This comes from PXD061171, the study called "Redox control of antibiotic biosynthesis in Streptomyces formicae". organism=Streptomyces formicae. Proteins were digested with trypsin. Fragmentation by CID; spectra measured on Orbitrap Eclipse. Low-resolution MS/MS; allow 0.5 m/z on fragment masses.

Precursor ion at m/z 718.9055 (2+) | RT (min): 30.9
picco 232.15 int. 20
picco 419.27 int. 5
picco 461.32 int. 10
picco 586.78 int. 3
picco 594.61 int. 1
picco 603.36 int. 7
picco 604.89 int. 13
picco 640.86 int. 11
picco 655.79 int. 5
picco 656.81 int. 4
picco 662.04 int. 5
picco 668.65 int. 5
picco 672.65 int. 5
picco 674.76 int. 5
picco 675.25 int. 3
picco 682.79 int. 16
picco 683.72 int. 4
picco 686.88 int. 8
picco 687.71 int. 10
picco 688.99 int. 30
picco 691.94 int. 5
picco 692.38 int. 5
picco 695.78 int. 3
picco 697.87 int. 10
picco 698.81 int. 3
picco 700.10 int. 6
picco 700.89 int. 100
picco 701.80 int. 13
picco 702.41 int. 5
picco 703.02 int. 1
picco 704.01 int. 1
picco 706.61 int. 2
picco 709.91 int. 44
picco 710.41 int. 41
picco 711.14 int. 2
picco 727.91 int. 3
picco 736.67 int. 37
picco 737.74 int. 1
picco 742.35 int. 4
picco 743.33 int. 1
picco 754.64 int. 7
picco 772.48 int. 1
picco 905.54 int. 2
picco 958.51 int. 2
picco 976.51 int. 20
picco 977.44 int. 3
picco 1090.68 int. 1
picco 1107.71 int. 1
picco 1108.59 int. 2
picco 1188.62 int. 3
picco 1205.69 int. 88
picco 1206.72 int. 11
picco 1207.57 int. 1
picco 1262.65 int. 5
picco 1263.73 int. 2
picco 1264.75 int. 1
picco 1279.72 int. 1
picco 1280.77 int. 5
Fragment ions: 232.15 [y2 +GR], 742.35 [y7], 976.51 [y9 +PH], 461.32 [b1 +(+304.21)-R], 905.54 [b5], 1090.68 [b7 +QG], 1205.69 [b8 +D], 603.36 [b8^2], 1262.65 [b9 +G], 958.51 [y9-H2O], 1188.62 [b8-NH3], 709.91 [parent-H2O^2], 743.33 [y7+i], 977.44 [y9+i], 1206.72 [b8+i], 1263.73 [b9+i]
Call: (+304.21)-RPHPLQGDGR - confident
Mods: a TMTpro tag on the N-terminus
Molecular formula: C55[13C]7H102N20[15N]2O17
Precursor error: -0.3 ppm
Intensity explained: 36%
Backbone bonds with an ion: 6 of 9
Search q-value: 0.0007
Precursor neutral mass: 1435.796 Da